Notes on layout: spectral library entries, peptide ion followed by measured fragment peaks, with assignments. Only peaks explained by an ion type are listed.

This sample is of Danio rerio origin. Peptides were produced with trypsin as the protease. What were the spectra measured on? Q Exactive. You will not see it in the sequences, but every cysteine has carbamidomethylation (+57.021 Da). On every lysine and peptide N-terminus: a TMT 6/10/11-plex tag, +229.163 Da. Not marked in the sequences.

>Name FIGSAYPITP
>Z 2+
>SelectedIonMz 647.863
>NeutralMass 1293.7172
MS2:
- 136.076	999 <Y immonium>
- 705.414	877 <b5>
- 230.170	753 <whole tag>
- 116.071	693 <y1>
- 634.378	476 <b4>
- 868.478	344 <b6>
- 217.119	318 <y2>
- 677.419	162 <a5>
- 687.400	154 <b5-H2O>
- 547.344	140 <b3>
- 377.240	122 <b1>
Assignment confidence: very high

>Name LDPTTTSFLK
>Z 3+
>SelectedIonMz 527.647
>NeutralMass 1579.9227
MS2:
- 458.281	999 <b2>
- 376.276	732 <y1>
- 230.170	629 <whole tag>
- 120.081	495 <F immonium>
- 489.360	470 <y2>
- 723.461	160 <y4>
- 636.428	139 <y3>
- 343.254	133 <b1>
- 656.384	121 <b4>
- 315.259	65 <a1>
- 638.372	62 <b4-H2O>
- 739.415	55 <b5-H2O>
- 927.498	52 <b7-H2O>
- 628.386	50 <a4>
Assignment confidence: very high

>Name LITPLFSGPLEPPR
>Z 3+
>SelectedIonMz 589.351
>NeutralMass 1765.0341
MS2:
- 120.081	999 <F immonium>
- 369.225	632 <y3>
- 557.387	511 <b3>
- 456.340	510 <b2>
- 539.377	399 <b3-H2O>
- 230.171	344 <whole tag>
- 767.523	193 <b5>
- 315.260	189 <a1>
- 352.197	175 <y3-NH3>
- 708.404	168 <y6>
- 343.254	166 <b1>
- 739.528	149 <a5>
- 765.425	121 <y7>
- 175.119	106 <y1>
Assignment confidence: very high

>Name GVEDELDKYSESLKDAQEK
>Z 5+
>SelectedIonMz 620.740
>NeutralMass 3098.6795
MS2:
- 230.171	999 <whole tag>
- 630.331	600 <b4>
- 376.277	587 <y1>
- 759.373	551 <b5>
- 473.293	299 <int(DK)>
- 505.319	291 <y2>
- 386.261	280 <b2>
- 704.418	230 <y4>
- 987.483	134 <b7>
- 136.076	105 <Y immonium>
- 672.878	94 <b8 2+>
- 515.304	85 <b3>
- 287.193	70 <b1>
Assignment confidence: very high